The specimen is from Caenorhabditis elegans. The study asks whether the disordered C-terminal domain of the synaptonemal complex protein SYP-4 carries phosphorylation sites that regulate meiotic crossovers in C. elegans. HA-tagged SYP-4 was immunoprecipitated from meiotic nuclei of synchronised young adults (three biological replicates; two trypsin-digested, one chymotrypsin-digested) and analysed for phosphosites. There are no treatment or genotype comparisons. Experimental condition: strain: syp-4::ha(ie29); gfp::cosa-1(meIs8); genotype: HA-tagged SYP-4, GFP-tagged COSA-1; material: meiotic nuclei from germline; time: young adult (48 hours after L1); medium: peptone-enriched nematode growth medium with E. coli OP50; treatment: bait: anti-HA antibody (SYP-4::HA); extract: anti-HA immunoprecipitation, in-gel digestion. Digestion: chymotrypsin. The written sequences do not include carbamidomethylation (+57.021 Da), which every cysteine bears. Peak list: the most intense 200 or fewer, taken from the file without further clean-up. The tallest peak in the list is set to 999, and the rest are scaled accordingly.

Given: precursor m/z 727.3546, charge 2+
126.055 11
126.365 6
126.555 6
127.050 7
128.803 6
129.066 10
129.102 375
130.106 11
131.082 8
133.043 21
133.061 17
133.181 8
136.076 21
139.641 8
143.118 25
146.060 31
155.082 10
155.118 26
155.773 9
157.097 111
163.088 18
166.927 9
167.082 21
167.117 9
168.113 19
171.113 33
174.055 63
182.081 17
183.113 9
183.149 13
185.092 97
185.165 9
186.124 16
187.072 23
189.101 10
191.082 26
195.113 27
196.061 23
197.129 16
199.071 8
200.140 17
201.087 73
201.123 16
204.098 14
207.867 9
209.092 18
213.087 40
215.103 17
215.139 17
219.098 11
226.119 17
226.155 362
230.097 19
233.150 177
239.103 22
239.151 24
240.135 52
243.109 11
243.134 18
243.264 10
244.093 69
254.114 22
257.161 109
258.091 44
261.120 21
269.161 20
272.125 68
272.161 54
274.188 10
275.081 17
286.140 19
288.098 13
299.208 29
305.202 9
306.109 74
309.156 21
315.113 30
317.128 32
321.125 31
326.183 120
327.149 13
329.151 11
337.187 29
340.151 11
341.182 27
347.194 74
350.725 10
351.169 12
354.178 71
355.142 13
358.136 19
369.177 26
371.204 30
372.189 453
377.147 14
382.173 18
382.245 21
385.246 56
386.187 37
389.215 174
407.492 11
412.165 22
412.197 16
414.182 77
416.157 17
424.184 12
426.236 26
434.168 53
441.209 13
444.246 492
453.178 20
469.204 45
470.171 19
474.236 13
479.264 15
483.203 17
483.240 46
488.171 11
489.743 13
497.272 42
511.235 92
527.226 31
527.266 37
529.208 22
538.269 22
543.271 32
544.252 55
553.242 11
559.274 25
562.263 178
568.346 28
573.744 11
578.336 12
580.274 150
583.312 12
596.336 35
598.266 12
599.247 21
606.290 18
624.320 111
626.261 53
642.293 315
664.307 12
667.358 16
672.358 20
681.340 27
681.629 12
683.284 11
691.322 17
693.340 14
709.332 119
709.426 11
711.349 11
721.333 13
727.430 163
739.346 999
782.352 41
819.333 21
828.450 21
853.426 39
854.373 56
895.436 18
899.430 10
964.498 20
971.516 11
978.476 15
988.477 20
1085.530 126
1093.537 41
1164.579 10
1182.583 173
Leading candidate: GVDPPCGVLDPKEA [high, 99%]
PTMs: only the fixed ones
Molecular formula: C62H100N16O22S
Monoisotopic mass: 1452.6919 Da
Precursor mass error: +1.9 ppm
Intensity explained: 32%
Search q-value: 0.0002
Residues the ladder does not order: G1-V2, E13-A14
Assigned peaks: {"129.10": "a2", "130.11": "a2 iso1", "133.04": "Imm-C(cam)", "157.10": "b2", "201.09": "y2-H2O", "219.10": "y2", "254.11": "b3-H2O", "272.13": "b3", "315.11": "int(PCG)", "317.13": "int(CGV)", "341.18": "a4", "347.19": "y3", "351.17": "b4-H2O", "355.14": "int(PPC)", "369.18": "b4", "412.17": "int(PPCG)", "414.18": "int(PCGV)", "426.24": "y4-H2O", "444.25": "y4", "470.17": "int(DPPC)", "511.24": "int(PPCGV)", "527.27": "int(PCGVL)", "543.27": "y10 2+", "559.27": "y5", "598.27": "a6", "624.32": "int(PPCGVL)", "626.26": "b6", "642.29": "int(PCGVLD)", "672.36": "y6", "683.28": "b7", "782.35": "b8", "828.45": "y8", "895.44": "b9", "988.48": "y9", "1085.53": "y10", "1164.58": "y11-H2O", "1182.58": "y11"}